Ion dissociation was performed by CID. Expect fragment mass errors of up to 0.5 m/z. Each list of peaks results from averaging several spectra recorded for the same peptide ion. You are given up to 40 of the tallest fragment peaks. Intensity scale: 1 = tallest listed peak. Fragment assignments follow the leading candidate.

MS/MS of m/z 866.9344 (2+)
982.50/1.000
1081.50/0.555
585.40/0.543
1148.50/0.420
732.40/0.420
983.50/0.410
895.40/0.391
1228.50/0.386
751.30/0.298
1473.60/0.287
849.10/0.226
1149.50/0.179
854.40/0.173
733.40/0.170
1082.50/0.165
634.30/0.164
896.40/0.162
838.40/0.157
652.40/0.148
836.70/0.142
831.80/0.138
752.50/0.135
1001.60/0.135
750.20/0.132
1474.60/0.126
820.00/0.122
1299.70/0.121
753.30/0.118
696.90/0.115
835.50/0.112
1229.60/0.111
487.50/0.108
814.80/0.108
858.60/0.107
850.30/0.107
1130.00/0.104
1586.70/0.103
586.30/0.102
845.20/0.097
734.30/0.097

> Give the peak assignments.
585.40  y5
732.40  y6 +M(ox)
895.40  y7 +Y
982.50  y8 +S
1081.50  y9 +V
1228.50  y10 +F
1299.70  y11 +A
750.20  y13++ +AQ
652.40  b6
751.30  b7 +V
838.40  b8 +S
1001.60  b9 +Y
1148.50  b10 +M(ox)
1473.60  b13 +PDI
1586.70  b14 +L
634.30  b6-H2O
586.30  y5 13C
896.40  y7 13C
983.50  y8 13C
1082.50  y9 13C
1149.50  b10 13C
1229.60  y10 13C
1474.60  b13 13C

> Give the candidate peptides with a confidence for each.
SFAQAFVSYM(ox)PDILK
Posterior probability: 0.99
Close rivals: -

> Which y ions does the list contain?
y5, y6, y7, y8, y9, y10, y11 and y13.

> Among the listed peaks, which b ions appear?
b6, b7, b8, b9, b10, b13 and b14.